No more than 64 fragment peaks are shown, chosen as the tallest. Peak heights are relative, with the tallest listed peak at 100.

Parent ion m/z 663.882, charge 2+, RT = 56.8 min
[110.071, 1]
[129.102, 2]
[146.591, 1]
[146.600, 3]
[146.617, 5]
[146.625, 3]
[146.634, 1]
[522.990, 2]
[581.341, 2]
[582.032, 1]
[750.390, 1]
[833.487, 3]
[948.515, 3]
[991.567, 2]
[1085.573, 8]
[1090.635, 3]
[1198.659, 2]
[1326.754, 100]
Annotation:
* 833.487 = y7+
* 948.515 = y8+
* 1085.573 = y9+
* 1198.659 = y10+
* 991.567 = b8+
* 1090.635 = b9+
* 581.341 = b10++
* 1326.754 = parent+
* 110.071 = imm. H
Peptide call: KLHDERVLVAF
How sure: high, 99%
Modifications: none | Molecular formula: C61H99N17O16 | Calculated mass: 1325.7456 Da | Matched intensity: 86% | Protein match: Trafficking protein particle complex subunit 4 (TRAPPC4, Q9Y296) | Neutral mass: 1325.749 Da | Residues whose order the peaks leave open: E5-L8

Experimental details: The material is from Homo sapiens. Sample details: run type: fraction series; strain: SK-N-MC expressing HLA-A*02:01; material: cells; health: Ewing sarcoma; treatment: untreated; extract: HLA class I peptides (bb7.2 immunoprecipitation); fraction: 5. Digestion: none; peptides measured without protease treatment. Instrument | Orbitrap Fusion.